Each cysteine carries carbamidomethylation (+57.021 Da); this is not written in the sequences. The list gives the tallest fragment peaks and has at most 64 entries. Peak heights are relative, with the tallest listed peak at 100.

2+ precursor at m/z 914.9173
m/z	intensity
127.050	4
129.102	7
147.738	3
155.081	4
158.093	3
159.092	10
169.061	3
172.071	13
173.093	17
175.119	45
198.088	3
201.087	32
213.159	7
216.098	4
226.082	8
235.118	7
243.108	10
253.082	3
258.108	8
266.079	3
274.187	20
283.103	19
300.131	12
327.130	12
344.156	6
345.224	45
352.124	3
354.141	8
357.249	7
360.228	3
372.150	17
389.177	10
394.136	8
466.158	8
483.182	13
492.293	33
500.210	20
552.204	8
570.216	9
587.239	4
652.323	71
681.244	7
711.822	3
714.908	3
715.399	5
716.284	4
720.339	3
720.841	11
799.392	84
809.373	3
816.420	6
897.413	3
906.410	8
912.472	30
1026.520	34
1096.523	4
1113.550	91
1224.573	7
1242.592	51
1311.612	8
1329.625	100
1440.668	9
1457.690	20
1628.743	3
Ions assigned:
- 158.093: y1-NH3
- 172.071: int GN
- 173.093: a2
- 175.119: y1
- 198.088: int QS-H2O
- 201.087: b2
- 216.098: int QS
- 243.108: int NQ
- 258.108: b3
- 274.187: y2
- 300.131: int GNQ
- 344.156: a4
- 345.224: y3
- 354.141: b4-H2O
- 372.150: b4
- 483.182: b5-NH3
- 492.293: y4
- 500.210: b5
- 570.216: b6-NH3
- 587.239: b6
- 652.323: y5
- 716.284: b7
- 720.339: y12-H2O++
- 799.392: y6
- 906.410: parent-NH3++
- 912.472: y7
- 1026.520: y8
- 1096.523: y9-NH3
- 1113.550: y9
- 1224.573: y10-H2O
- 1242.592: y10
- 1311.612: y11-H2O
- 1329.625: y11
- 1440.668: y12-NH3
- 1457.690: y12
- 1628.743: y14
ID: AEGNQSESNLFCFAVR
ID confidence: confident
Modified residues: only the fixed ones | Formula: C77H117N23O27S | Precursor error: -0.5 ppm | Source protein: Clathrin heavy chain (NEMVEDRAFT_v1g163153, A7RVC0) | Taxon: Nematostella vectensis

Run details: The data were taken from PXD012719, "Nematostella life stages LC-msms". Taxon: Nematostella vectensis. Proteolysis was carried out with trypsin. Mass spectrometer: Q Exactive. Fragmentation method: HCD.